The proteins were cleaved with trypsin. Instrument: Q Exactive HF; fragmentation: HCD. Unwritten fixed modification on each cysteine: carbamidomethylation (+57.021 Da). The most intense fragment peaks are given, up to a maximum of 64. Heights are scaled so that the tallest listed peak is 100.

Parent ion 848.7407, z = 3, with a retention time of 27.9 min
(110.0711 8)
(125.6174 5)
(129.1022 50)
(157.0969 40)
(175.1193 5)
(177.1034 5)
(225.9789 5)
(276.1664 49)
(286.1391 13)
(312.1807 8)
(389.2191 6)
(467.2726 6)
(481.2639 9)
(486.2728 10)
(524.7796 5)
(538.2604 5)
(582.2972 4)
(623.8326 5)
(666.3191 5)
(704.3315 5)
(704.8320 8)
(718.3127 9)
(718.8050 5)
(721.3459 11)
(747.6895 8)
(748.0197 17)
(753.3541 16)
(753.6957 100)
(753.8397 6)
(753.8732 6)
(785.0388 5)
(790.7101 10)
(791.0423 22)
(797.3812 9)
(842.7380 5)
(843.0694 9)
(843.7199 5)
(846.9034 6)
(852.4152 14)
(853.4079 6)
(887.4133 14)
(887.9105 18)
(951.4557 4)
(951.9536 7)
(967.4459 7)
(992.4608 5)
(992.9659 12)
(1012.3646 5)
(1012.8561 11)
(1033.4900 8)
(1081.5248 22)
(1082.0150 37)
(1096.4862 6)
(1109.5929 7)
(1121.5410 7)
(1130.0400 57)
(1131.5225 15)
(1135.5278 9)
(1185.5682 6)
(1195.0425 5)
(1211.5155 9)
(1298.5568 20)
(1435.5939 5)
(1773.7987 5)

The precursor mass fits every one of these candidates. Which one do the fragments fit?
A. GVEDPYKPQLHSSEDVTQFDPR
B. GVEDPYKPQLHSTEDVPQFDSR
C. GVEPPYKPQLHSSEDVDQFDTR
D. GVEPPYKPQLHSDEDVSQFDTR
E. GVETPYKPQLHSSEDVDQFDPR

D: GVEPPYKPQLHSDEDVSQFDTR.

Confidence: 0.99
Assigned peaks: 110.07 is immonium H | 129.10 is a2 | 157.10 is b2 | 175.12 is y1 | 276.17 is y2 | 286.14 is b3 | 389.22 is internal PYK | 486.27 is internal PPYK | 538.26 is y4 | 623.83 is b11^2+ | 666.32 is y5 | 718.31 is y12^2+ | 753.35 is y6 | 753.70 is y19^3+ | 842.74 is precursor-H2O^3+ | 843.07 is precursor-NH3^3+ | 846.90 is b15^2+ | 852.42 is y7 | 887.41 is y15^2+ | 887.91 is b16-NH3^2+ | 951.46 is y16^2+ | 951.95 is y16^2+ isotope | 967.45 is y8 | 1081.52 is y18^2+ | 1096.49 is y9 | 1109.59 is b10 | 1121.54 is y19-NH3^2+ | 1130.04 is y19^2+ | 1185.57 is b21^2+ | 1211.52 is y10 | 1298.56 is y11 | 1435.59 is y12 | 1773.80 is y15